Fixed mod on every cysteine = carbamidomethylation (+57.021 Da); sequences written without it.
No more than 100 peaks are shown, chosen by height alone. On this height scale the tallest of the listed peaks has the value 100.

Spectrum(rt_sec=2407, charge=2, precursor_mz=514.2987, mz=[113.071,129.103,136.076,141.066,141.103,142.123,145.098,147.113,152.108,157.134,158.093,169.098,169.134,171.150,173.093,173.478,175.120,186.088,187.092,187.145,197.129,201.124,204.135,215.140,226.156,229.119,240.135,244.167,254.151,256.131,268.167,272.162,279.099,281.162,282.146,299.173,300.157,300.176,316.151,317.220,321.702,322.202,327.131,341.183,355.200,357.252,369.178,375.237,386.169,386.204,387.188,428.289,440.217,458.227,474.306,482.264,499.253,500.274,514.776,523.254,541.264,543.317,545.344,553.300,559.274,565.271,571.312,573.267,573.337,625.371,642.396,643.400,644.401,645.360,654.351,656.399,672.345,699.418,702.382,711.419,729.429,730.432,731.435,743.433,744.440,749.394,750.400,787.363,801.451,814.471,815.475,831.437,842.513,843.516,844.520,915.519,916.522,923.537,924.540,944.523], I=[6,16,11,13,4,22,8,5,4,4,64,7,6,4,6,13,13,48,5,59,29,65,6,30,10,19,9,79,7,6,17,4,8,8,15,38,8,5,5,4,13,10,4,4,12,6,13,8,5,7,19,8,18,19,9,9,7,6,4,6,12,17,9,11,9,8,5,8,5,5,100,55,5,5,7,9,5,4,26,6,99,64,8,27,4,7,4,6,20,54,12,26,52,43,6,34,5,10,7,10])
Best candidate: NALSPAVISR
Assignment confidence: 0.99
Could also be: n/a
PTMs: none
Elemental formula: C44H78N14O14
Calculated monoisotopic mass: 1026.5822 Da
Mass error: +0.6 ppm
Explained intensity: 45%
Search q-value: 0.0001
Source protein: Transcription termination/antitermination protein NusA (nusA, Q72EQ9)
Residues whose order the peaks leave open: N1-A2, I8-S9
Ions assigned:
ion	m/z
a2	158.093
y1	175.120
b2	186.088
b2 M+1	187.092
ALS-H2O internal	254.151
SPA internal	256.131
PAV internal	268.167
ALS internal	272.162
b3-H2O	281.162
b3-NH3	282.146
b3	299.173
b3 M+1	300.176
y6^2	321.702
y6^2 M+1	322.202
SPAV internal	355.200
b4-NH3	369.178
y3	375.237
b4	386.204
y4	474.306
y5	545.344
y6-NH3	625.371
y6	642.396
y6 M+1	643.400
y6 M+2	644.401
y7-H2O	711.419
y7	729.429
y7 M+1	730.432
y7 M+2	731.435
y8	842.513
y8 M+1	843.516
y8 M+2	844.520
Apparently also in the isolation window: ITASIDAIPK [z=2] - y1 147.113, b2 215.140, y2 244.167, y3 357.252, y4 428.289, y5 543.317, y6 656.399, y7 743.433, y8 814.471, y9 915.519

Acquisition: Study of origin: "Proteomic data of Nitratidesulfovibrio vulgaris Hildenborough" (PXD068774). This one is from Nitratidesulfovibrio vulgaris str. Hildenborough. Proteolytic enzyme: trypsin. Run on Orbitrap Fusion, fragmented with HCD.